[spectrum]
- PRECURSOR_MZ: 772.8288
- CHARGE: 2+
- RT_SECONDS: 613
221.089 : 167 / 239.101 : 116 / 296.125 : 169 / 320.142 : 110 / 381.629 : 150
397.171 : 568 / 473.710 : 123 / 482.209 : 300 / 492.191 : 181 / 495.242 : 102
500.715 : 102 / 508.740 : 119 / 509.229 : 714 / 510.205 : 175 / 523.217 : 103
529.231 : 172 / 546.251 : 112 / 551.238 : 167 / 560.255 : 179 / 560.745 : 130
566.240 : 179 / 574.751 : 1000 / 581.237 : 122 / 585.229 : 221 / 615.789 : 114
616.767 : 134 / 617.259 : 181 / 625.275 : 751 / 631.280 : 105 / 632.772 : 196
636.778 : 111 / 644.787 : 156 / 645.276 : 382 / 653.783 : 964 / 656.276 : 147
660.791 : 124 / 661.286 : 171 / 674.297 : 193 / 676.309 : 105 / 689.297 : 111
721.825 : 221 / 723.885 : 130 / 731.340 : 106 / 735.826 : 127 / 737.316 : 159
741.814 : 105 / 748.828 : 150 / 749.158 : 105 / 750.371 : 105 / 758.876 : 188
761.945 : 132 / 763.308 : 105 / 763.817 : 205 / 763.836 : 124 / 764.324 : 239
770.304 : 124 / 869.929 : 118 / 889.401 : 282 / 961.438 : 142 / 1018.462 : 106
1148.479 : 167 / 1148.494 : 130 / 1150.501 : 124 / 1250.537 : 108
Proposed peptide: MGSNRGASQAGMTGYG
How sure: 0.90
Modifications: none; Chemical formula: C60H97N21O23S2; Monoisotopic mass: 1543.6508 Da; Mass error: -5.0 ppm; Intensity explained: 53%; Cleavages seen: 8 of 15; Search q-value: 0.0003; Protein: Transgelin (Tagln, P37804); Species: Mus musculus
Peak assignments: 239.101 y2; 296.125 y3; 397.171 y4; 500.715 b11-NH3²⁺; 509.229 b11²⁺; 510.205 y5-H2O; 546.251 b5; 566.240 b12-NH3²⁺; 574.751 b12²⁺; 585.229 y6; 616.767 b13-NH3²⁺; 625.275 b13²⁺; 644.787 b14-H2O²⁺; 645.276 b14-NH3²⁺; 653.783 b14²⁺; 656.276 y7; 674.297 b7; 763.836 parent-H2O²⁺; 764.324 parent-NH3²⁺; 889.401 b9; 1148.494 b12

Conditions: The origin of the sample is Mus musculus. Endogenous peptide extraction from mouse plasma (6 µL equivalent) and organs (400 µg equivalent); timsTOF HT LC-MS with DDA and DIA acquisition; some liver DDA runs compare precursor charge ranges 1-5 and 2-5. Sample conditions: material: pancreas; extract: endogenous peptide extract. The samples were not digested with a protease. Instrument: timsTOF HT.